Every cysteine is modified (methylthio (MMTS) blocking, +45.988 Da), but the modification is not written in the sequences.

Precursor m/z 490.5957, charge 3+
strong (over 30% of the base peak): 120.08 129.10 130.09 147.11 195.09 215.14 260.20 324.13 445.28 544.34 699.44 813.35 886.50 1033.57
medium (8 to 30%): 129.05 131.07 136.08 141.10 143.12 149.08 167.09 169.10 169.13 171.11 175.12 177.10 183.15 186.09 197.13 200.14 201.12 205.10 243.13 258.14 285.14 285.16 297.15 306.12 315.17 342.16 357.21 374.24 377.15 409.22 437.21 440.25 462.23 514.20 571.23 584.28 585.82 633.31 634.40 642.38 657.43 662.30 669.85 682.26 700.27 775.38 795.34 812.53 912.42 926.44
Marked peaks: 147.11 is y1, 260.20 is y2, 374.24 is y3, 445.28 is y4, 544.34 is y5, 657.43 is y6, 886.50 is y9, 1033.57 is y10, 585.82 is y11(2+), 243.13 is b2, 437.21 is b4, 584.28 is b5, 813.35 is b8, 926.44 is b9, 129.10 is y1-18, 130.09 is y1-17, 357.21 is y3-17, 669.85 is y13-18(2+), 795.34 is b8-18, 215.14 is a2, 409.22 is a4, 143.12 is int VA-28, 167.09 is int GH-28, 171.11 is int VA, 177.10 is int FG-28, 186.09 is int AN, 195.09 is int GH, 205.10 is int FG, 285.14 is int HF, 285.16 is int VAN, 306.12 is int EGH-18, 324.13 is int EGH, 342.16 is int GHF, 377.15 is int FGGD, 120.08 is immonium F
ID: IEGHFGGDIVANLK - 99%
PTMs: none
Theoretical neutral mass: 1468.7674 Da
Error: -1.5 ppm
Share of listed intensity explained: 70%
Backbone bonds with an ion: 10 of 13
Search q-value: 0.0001
Order not fixed by the main ion series: I1-E2, G6-D8

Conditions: Material from Marchantia polymorpha was analysed. Proteins were proteolysed with trypsin. For these measurements the instrument was Orbitrap Exploris 480 and fragmentation was done by HCD.